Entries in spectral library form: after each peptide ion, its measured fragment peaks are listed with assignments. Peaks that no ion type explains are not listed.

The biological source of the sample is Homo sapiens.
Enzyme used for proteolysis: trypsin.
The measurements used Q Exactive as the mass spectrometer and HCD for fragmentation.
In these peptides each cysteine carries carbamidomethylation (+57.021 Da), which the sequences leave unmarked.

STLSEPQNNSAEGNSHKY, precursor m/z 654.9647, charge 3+
(161.091,12) a2
(171.076,7) b2-H2O
(183.113,2) int LS-H2O
(189.087,17) b2
(201.124,5) int LS
(217.081,2) int SE
(226.119,8) int PQ
(284.160,19) b3-H2O
(302.169,2) b3
(310.177,6) y2
(340.162,2) int PQN
(371.193,5) b4-H2O
(447.237,2) y3
(500.235,6) b5-H2O
(648.957,2) prec-H2O^3
(674.800,2) y12^2
(705.325,7) y6
(714.314,6) y13-H2O^2
(714.809,17) y13-NH3^2
(723.322,100) y13^2
(778.840,11) y14-H2O^2
(787.841,7) y14^2
(822.844,2) y15-NH3^2
(831.362,23) y15^2
(834.374,8) y7
(879.387,2) y16-NH3^2
(887.900,10) y16^2
(905.418,3) y8
(992.447,3) y9
(1106.480,2) y10
(1220.534,9) y11
Match probability: 0.99